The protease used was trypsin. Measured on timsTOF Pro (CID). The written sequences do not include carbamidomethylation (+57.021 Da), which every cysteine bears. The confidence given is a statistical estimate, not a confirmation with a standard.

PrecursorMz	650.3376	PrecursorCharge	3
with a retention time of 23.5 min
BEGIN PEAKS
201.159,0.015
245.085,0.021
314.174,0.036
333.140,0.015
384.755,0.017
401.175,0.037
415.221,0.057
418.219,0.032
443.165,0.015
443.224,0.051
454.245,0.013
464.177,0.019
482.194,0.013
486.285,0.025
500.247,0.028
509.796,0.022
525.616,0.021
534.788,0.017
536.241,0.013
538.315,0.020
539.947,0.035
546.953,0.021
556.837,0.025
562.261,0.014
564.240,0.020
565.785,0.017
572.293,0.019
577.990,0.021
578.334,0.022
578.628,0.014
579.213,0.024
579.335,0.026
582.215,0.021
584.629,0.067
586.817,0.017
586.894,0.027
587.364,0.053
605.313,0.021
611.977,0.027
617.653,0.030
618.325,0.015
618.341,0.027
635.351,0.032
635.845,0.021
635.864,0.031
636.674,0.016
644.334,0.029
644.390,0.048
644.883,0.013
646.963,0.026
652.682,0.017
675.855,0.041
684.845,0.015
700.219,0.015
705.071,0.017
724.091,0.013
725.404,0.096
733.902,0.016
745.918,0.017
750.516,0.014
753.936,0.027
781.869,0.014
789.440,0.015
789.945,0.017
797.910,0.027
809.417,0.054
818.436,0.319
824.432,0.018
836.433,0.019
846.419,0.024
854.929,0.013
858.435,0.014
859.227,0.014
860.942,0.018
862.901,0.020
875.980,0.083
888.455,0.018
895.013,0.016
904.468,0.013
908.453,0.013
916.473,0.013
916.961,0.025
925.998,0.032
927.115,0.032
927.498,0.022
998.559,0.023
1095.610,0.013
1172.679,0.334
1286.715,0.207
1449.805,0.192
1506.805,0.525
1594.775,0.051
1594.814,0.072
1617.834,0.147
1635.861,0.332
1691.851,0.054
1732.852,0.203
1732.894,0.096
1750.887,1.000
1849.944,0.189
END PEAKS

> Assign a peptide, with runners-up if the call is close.
VVDEGYNPSYGARPLRR
Match probability: 99%

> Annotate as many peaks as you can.
384.755 [y6(2+)], 538.315 [y9(2+)], 1172.679 [y10], 1286.715 [y11], 1449.805 [y12], 725.404 [y12(2+)], 1506.805 [y13], 1635.861 [y14], 818.436 [y14(2+)], 1750.887 [y15], 1849.944 [y16], 314.174 [b3], 443.224 [b4], 500.247 [b5], 486.285 [y8-NH3(2+)], 578.334 [y10-NH3(2+)], 635.351 [y11-NH3(2+)], 1617.834 [y14-H2O], 809.417 [y14-H2O(2+)], 1732.852 [y15-H2O], 916.473 [y16-H2O(2+)], 916.961 [y16-NH3(2+)], 415.221 [a4], 644.334 [parent-H2O(3+)]

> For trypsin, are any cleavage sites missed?
No cut occurred after R16, so the count is 1.

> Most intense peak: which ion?
m/z 1750.887 is identified as y15, representing the last 15 residues (DEGYNPSYGARPLRR), charge 1+.

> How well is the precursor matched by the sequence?
The calculated m/z comes out at 650.3378, for an error of -0.3 ppm.